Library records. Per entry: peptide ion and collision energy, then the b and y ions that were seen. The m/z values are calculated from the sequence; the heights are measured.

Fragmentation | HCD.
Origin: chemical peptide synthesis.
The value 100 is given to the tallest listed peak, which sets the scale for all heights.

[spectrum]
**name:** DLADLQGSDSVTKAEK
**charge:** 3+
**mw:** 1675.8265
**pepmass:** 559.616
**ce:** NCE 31
|| peak_mz || Intensity || ion ||
|| 147.113 || 38 || y1 ||
|| 229.118 || 69 || b2 ||
|| 276.155 || 8 || y2 ||
|| 300.155 || 27 || b3 ||
|| 347.193 || 19 || y3 ||
|| 415.182 || 12 || b4 ||
|| 475.287 || 8 || y4 ||
|| 511.262 || 27 || y10^2+ ||
|| 575.291 || 31 || y11^2+ ||
|| 576.335 || 19 || y5 ||
|| 631.833 || 35 || y12^2+ ||
|| 656.325 || 4 || b6 ||
|| 689.346 || 46 || y13^2+ ||
|| 724.865 || 100 || y14^2+ ||
|| 762.436 || 12 || y7 ||
|| 877.463 || 12 || y8 ||
|| 964.495 || 12 || y9 ||
|| 1021.516 || 69 || y10 ||
|| 1149.575 || 8 || y11 ||

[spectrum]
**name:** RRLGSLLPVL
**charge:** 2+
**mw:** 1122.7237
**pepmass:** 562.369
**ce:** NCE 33
|| peak_mz || Intensity || ion ||
|| 132.102 || 6 || y1 ||
|| 231.170 || 8 || y2 ||
|| 285.677 || 6 || b5^2+ ||
|| 313.210 || 3 || b2 ||
|| 328.223 || 85 || y3 ||
|| 342.219 || 19 || b6^2+ ||
|| 398.761 || 71 || b7^2+ ||
|| 441.307 || 5 || y4 ||
|| 447.288 || 100 || b8^2+ ||
|| 496.822 || 72 || b9^2+ ||
|| 570.347 || 2 || b5 ||
|| 641.423 || 2 || y6 ||
|| 683.431 || 13 || b6 ||
|| 796.515 || 46 || b7 ||
|| 967.630 || 2 || y9 ||
|| 992.636 || 2 || b9 ||

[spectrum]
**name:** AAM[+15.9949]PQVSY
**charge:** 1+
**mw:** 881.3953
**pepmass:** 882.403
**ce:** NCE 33
|| peak_mz || Intensity || ion ||
|| 143.081 || 10 || b2 ||
|| 182.081 || 5 || y1 ||
|| 269.113 || 10 || y2 ||
|| 290.117 || 59 || b3 ||
|| 368.182 || 7 || y3 ||
|| 387.170 || 5 || b4 ||
|| 496.240 || 7 || y4 ||
|| 515.228 || 37 || b5 ||
|| 593.293 || 100 || y5 ||
|| 614.297 || 24 || b6 ||
|| 701.329 || 5 || b7 ||
|| 740.328 || 5 || y6 ||

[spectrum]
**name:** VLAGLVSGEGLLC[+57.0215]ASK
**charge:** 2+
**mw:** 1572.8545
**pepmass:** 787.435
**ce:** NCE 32
|| peak_mz || Intensity || ion ||
|| 147.113 || 7 || y1 ||
|| 213.160 || 43 || b2 ||
|| 234.145 || 9 || y2 ||
|| 284.197 || 9 || b3 ||
|| 305.182 || 11 || y3 ||
|| 341.218 || 47 || b4 ||
|| 454.302 || 24 || b5 ||
|| 465.213 || 38 || y4 ||
|| 553.371 || 8 || b6 ||
|| 560.787 || 2 || y11^2+ ||
|| 578.297 || 24 || y5 ||
|| 691.381 || 5 || y6 ||
|| 748.402 || 27 || y7 ||
|| 826.467 || 2 || b9 ||
|| 877.445 || 10 || y8 ||
|| 934.466 || 36 || y9 ||
|| 1021.498 || 100 || y10 ||
|| 1120.567 || 58 || y11 ||
|| 1233.651 || 8 || y12 ||
|| 1290.672 || 20 || y13 ||
|| 1361.709 || 22 || y14 ||

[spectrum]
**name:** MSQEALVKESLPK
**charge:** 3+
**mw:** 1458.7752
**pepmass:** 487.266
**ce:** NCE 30
|| peak_mz || Intensity || ion ||
|| 147.113 || 5 || y1 ||
|| 219.080 || 11 || b2 ||
|| 244.166 || 45 || y2 ||
|| 351.213 || 3 || y6^2+ ||
|| 357.250 || 3 || y3 ||
|| 400.747 || 3 || y7^2+ ||
|| 444.282 || 6 || y4 ||
|| 457.289 || 3 || y8^2+ ||
|| 492.808 || 10 || y9^2+ ||
|| 547.218 || 2 || b5 ||
|| 557.329 || 19 || y10^2+ ||
|| 573.324 || 9 || y5 ||
|| 621.359 || 18 || y11^2+ ||
|| 664.875 || 100 || y12^2+ ||
|| 701.419 || 19 || y6 ||
|| 800.488 || 18 || y7 ||
|| 913.572 || 11 || y8 ||
|| 984.609 || 13 || y9 ||
|| 1113.651 || 11 || y10 ||